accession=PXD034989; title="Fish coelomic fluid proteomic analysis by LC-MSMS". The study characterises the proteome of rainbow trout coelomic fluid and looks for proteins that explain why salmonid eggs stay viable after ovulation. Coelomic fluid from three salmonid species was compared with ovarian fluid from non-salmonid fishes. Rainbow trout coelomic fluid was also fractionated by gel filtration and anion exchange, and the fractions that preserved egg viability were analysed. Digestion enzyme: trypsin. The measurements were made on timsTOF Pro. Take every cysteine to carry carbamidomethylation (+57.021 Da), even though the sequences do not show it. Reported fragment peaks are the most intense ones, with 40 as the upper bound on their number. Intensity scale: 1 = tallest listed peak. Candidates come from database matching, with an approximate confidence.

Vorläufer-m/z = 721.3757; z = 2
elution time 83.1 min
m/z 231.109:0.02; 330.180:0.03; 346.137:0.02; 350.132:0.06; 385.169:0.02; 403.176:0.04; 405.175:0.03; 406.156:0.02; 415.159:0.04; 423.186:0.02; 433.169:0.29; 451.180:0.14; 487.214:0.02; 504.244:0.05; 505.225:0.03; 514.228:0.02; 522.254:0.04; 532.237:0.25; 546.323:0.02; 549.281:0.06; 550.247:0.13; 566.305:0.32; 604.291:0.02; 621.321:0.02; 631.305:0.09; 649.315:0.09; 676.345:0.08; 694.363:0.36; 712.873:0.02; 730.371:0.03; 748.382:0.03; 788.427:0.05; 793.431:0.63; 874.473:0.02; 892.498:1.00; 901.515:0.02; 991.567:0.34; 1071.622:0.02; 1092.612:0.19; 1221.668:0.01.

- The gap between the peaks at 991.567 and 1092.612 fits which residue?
  A gap of 101.045 fits threonine (T), residue mass 101.048.

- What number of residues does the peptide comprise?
  It contains 12 residues.

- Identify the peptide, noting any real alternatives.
  SDFTVVVQPFFR
P(correct): 99%

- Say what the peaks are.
  350.132 (b(3)), 423.186 (a(4)), 433.169 (b(4)-H2O), 451.180 (b(4)), 522.254 (a(5)), 532.237 (b(5)-H2O), 549.281 (y(4)-NH3), 550.247 (b(5)), 566.305 (y(4)), 621.321 (a(6)), 631.305 (b(6)-H2O), 649.315 (b(6)), 694.363 (y(5)), 730.371 (b(7)-H2O), 748.382 (b(7)), 793.431 (y(6)), 892.498 (y(7)), 991.567 (y(8)), 1092.612 (y(9)), 1221.668 (y(10)-H2O)

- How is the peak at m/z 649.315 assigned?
  m/z: 649.315 | Ion: b(6) | Description: the first 6 residues (SDFTVV), charge 1+

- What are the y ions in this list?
  y4, y5, y6, y7, y8 and y9.

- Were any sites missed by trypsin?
  It has none.